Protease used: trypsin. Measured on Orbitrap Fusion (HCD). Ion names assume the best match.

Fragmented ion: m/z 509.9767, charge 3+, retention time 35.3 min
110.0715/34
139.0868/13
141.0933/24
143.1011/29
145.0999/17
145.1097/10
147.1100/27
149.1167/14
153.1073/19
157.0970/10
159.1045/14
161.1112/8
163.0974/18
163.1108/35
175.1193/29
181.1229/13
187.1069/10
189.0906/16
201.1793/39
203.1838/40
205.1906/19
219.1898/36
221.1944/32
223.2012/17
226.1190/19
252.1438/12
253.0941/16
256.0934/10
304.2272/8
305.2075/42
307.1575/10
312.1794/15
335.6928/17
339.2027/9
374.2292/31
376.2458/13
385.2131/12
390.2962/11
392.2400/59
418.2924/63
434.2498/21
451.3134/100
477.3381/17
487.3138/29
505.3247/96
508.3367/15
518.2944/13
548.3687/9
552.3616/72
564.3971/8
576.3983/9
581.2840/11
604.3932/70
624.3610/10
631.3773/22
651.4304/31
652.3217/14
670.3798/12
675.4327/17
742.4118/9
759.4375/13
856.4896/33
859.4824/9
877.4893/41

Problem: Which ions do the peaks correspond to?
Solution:
| m/z | ion |
|---|---|
| 451.3134 | y1 |
| 552.3616 | y2 |
| 651.4304 | y3 |
| 392.2400 | b1 |
| 505.3247 | b2 |
| 604.3932 | b3 |
| 675.4327 | b4 |
| 877.4893 | b6 |
| 487.3138 | b2-H2O |
| 859.4824 | b6-H2O |
| 576.3983 | a3 |

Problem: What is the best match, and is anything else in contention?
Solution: [iTRAQ8plex]-SIVASDVTK[iTRAQ8plex] (high, 99%)

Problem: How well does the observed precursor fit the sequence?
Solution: The mass error is -3.0 ppm, as the calculated m/z is 509.9783.

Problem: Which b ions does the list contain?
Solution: b1, b2, b3, b4 and b6.

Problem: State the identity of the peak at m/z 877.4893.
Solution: At m/z 877.4893: b6, corresponding to the first 6 residues (SIVASD), charge 1+.